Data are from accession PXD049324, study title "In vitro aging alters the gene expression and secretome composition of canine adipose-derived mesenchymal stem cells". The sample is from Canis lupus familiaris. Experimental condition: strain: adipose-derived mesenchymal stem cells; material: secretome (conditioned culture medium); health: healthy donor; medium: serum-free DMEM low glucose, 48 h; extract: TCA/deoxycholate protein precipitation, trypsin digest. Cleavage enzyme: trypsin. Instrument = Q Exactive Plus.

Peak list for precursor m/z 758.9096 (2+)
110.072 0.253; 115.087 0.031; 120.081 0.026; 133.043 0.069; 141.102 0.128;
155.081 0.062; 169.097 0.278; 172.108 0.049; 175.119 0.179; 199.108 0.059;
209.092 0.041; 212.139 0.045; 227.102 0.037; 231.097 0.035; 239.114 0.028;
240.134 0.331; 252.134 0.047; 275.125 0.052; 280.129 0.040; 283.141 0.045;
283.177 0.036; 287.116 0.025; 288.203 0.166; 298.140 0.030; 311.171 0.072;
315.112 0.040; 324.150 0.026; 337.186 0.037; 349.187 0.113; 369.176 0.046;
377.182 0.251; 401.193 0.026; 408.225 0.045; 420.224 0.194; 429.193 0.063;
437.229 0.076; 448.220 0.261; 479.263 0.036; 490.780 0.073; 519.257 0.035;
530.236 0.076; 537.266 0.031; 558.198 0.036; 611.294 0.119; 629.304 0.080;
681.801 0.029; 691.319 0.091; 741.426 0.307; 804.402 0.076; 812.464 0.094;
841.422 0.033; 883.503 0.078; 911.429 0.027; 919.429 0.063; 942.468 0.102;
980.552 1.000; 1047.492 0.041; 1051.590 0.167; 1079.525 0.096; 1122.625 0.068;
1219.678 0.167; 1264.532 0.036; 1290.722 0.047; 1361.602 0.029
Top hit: EPAPAAPAAPAGVEIR [firm]
Mods: none
Monoisotopic mass: 1515.8045 Da
Precursor mass error: +0.1 ppm
Share of listed intensity explained: 64%
Cleavages seen: 10 of 15
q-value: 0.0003
Organism: Canis lupus
Identified fragments:
110.072 0.253 "unknown"; 115.087 0.031 "unknown"; 120.081 0.026 "unknown"; 133.043 0.069 "unknown"; 141.102 0.128 "internal PA-CO";
155.081 0.062 "unknown"; 169.097 0.278 "internal PA"; 172.108 0.049 "unknown"; 175.119 0.179 "y(1)"; 199.108 0.059 "a(2)";
209.092 0.041 "b(2)-H2O"; 212.139 0.045 "unknown"; 227.102 0.037 "b(2)"; 231.097 0.035 "unknown"; 239.114 0.028 "unknown";
240.134 0.331 "internal APA"; 252.134 0.047 "unknown"; 275.125 0.052 "unknown"; 280.129 0.040 "b(3)-H2O"; 283.141 0.045 "unknown";
283.177 0.036 "unknown"; 287.116 0.025 "unknown"; 288.203 0.166 "y(2)"; 298.140 0.030 "b(3)"; 311.171 0.072 "internal APAA";
315.112 0.040 "unknown"; 324.150 0.026 "unknown"; 337.186 0.037 "internal PAPA"; 349.187 0.113 "unknown"; 369.176 0.046 "unknown";
377.182 0.251 "b(4)-H2O"; 401.193 0.026 "unknown"; 408.225 0.045 "internal PAPAA"; 420.224 0.194 "unknown"; 429.193 0.063 "unknown";
437.229 0.076 "unknown"; 448.220 0.261 "b(5)-H2O"; 479.263 0.036 "internal PAAPAA"; 490.780 0.073 "y(10)++"; 519.257 0.035 "b(6)-H2O";
530.236 0.076 "unknown"; 537.266 0.031 "b(6)"; 558.198 0.036 "unknown"; 611.294 0.119 "unknown"; 629.304 0.080 "unknown";
681.801 0.029 "unknown"; 691.319 0.091 "unknown"; 741.426 0.307 "y(7)"; 804.402 0.076 "unknown"; 812.464 0.094 "y(8)";
841.422 0.033 "unknown"; 883.503 0.078 "y(9)"; 911.429 0.027 "unknown"; 919.429 0.063 "unknown"; 942.468 0.102 "unknown";
980.552 1.000 "y(10)"; 1047.492 0.041 "unknown"; 1051.590 0.167 "y(11)"; 1079.525 0.096 "unknown"; 1122.625 0.068 "y(12)";
1219.678 0.167 "y(13)"; 1264.532 0.036 "unknown"; 1290.722 0.047 "y(14)"; 1361.602 0.029 "unknown"